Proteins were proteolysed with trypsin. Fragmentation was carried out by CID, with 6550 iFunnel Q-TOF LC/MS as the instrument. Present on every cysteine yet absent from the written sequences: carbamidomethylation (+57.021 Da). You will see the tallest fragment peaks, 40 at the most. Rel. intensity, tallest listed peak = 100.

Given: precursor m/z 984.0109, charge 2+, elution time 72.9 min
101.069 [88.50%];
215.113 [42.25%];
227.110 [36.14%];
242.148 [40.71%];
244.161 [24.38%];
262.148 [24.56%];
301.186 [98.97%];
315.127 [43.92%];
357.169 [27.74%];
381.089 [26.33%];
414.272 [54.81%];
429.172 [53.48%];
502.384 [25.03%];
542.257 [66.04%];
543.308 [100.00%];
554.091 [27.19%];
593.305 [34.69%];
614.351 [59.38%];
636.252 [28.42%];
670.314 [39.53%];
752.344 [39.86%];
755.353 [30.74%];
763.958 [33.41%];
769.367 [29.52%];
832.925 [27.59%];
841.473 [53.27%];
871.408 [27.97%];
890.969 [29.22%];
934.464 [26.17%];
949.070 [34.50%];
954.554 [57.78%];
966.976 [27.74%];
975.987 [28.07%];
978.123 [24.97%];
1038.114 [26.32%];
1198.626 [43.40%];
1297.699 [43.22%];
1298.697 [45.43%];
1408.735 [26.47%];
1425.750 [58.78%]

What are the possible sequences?
* DAQNLQVDELNLAEIGPK [0.99]

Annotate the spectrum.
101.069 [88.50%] immonium Q;
215.113 [42.25%] ?;
227.110 [36.14%] ?;
242.148 [40.71%] int LQ;
244.161 [24.38%] y2;
262.148 [24.56%] ?;
301.186 [98.97%] y3;
315.127 [43.92%] b3;
357.169 [27.74%] ?;
381.089 [26.33%] ?;
414.272 [54.81%] y4;
429.172 [53.48%] b4;
502.384 [25.03%] ?;
542.257 [66.04%] b5;
543.308 [100.00%] y5;
554.091 [27.19%] ?;
593.305 [34.69%] ?;
614.351 [59.38%] y6;
636.252 [28.42%] ?;
670.314 [39.53%] b6;
752.344 [39.86%] b7-NH3;
755.353 [30.74%] ?;
763.958 [33.41%] ?;
769.367 [29.52%] ?;
832.925 [27.59%] ?;
841.473 [53.27%] y8;
871.408 [27.97%] ?;
890.969 [29.22%] y16 2+;
934.464 [26.17%] ?;
949.070 [34.50%] ?;
954.554 [57.78%] y9;
966.976 [27.74%] ?;
975.987 [28.07%] ?;
978.123 [24.97%] ?;
1038.114 [26.32%] ?;
1198.626 [43.40%] y11;
1297.699 [43.22%] y12;
1298.697 [45.43%] y12 isotope;
1408.735 [26.47%] y13-NH3;
1425.750 [58.78%] y13

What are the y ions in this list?
y2, y3, y4, y5, y6, y8, y9, y11, y12, y13 and y16.